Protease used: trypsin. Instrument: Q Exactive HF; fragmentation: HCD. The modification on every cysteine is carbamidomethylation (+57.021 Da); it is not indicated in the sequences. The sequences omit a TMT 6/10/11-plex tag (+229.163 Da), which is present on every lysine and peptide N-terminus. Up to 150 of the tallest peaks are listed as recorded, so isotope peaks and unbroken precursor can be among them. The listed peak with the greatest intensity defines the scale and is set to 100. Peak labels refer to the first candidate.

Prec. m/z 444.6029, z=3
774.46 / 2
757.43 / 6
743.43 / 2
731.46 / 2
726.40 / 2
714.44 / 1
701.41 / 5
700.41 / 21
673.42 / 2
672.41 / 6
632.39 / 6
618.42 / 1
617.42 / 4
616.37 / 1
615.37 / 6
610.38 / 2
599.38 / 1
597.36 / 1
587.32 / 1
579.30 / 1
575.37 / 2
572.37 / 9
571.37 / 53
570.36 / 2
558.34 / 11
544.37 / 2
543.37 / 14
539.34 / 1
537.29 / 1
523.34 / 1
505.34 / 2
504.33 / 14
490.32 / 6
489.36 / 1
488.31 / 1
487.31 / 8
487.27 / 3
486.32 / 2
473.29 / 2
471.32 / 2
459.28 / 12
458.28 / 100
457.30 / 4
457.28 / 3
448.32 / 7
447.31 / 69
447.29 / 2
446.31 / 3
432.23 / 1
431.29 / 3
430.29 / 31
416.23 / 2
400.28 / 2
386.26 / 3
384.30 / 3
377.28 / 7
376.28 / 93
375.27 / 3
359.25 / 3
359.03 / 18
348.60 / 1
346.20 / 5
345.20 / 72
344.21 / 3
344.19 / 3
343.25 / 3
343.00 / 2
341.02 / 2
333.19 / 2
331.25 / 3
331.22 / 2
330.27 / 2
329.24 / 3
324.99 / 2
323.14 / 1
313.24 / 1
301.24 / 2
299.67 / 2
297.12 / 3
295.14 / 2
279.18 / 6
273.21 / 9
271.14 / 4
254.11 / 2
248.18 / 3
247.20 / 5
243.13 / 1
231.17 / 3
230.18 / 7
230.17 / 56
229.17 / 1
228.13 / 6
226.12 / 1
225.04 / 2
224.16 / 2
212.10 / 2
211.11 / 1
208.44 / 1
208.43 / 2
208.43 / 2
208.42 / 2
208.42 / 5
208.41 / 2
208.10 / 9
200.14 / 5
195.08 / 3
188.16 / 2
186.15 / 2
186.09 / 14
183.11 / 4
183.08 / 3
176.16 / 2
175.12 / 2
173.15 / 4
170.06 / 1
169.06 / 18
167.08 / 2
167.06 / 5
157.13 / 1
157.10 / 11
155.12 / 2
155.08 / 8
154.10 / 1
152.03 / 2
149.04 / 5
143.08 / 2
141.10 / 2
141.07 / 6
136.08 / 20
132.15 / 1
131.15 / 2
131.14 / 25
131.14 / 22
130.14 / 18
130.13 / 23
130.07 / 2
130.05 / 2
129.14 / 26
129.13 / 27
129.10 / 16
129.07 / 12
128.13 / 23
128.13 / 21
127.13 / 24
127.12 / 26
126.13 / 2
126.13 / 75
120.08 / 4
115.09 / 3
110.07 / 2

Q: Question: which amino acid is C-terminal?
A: K (lysine).

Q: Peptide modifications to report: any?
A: None to report.

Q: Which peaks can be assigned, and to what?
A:
376.28: y1 +K
447.31: y2 +A
224.16: y2^2
575.37: y3 +Q
632.39: y4 +G
345.20: b1 +D
458.28: b2 +L
571.37: b3 +L
700.41: b4 +E
757.43: b5 +G
359.25: y1-NH3
558.34: y3-NH3
615.37: y4-NH3
743.43: y5-H2O
430.29: a2
543.37: a3
672.41: a4
186.09: internal GQ
243.13: internal LE
230.17: whole tag
126.13: reporter
126.13: reporter
127.12: reporter
127.13: reporter
128.13: reporter
128.13: reporter
129.13: reporter
129.14: reporter
130.13: reporter
130.14: reporter
131.14: reporter
131.14: reporter
131.15: reporter
132.15: reporter iso1
231.17: whole tag iso1
346.20: b1 iso1
377.28: y1 iso1
431.29: a2 iso1
448.32: y2 iso1
459.28: b2 iso1
544.37: a3 iso1
572.37: b3 iso1
616.37: y4-NH3 iso1
673.42: a4 iso1
701.41: b4 iso1

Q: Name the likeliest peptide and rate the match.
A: DLLEGQAK
Conf.: secure

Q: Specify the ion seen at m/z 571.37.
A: Ion b3 is the peak at m/z 571.37: the first 3 residues (DLL), charge 1+.

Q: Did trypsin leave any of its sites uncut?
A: No missed cleavages.

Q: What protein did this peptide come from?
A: Mitochondrial import inner membrane translocase subunit TIM14 (DNAJC19, Q96DA6), residues 108 to 115.

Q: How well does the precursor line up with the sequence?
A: m/z (calc) = 444.6027; error = +0.5 ppm.